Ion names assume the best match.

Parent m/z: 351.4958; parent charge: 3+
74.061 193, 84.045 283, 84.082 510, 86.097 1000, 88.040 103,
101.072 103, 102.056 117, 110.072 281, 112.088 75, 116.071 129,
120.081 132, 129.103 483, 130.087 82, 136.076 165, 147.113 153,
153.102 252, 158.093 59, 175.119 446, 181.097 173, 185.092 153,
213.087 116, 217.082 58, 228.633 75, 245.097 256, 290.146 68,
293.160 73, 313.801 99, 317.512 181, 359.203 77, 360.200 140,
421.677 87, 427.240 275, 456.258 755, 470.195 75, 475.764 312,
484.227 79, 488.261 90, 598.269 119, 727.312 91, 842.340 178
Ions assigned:
y1: 175.119
y2: 290.146
y4: 484.227
y5: 598.269
y6: 727.312
y7: 842.340
y7²⁺: 421.677
y8²⁺: 470.195
y8³⁺: 313.801
y1-NH3: 158.093
immonium E-H2O: 84.045
immonium L/I: 86.097
immonium D: 88.040
immonium E: 102.056
immonium H: 110.072
immonium R-NH3: 112.088
Putative peptide: IPDENGHDR
Conf.: 99%
Modified residues: none; Molecular formula: C42H65N15O17; Calculated mass: 1051.4683 Da; Precursor mass error: -2.6 ppm; Explained intensity: 39%; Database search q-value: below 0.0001; Organism: Mus musculus; Observed mass: 1051.466 Da; Stretches of unproven order: G6-H7

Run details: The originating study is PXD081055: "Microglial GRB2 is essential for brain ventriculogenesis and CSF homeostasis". The sample under study is from Mus musculus. Recorded for this sample: material: whole brain; genotype: wild type (Grb2 fl/fl control). Proteins were cut into peptides with trypsin. Measured on Q Exactive Plus (HCD).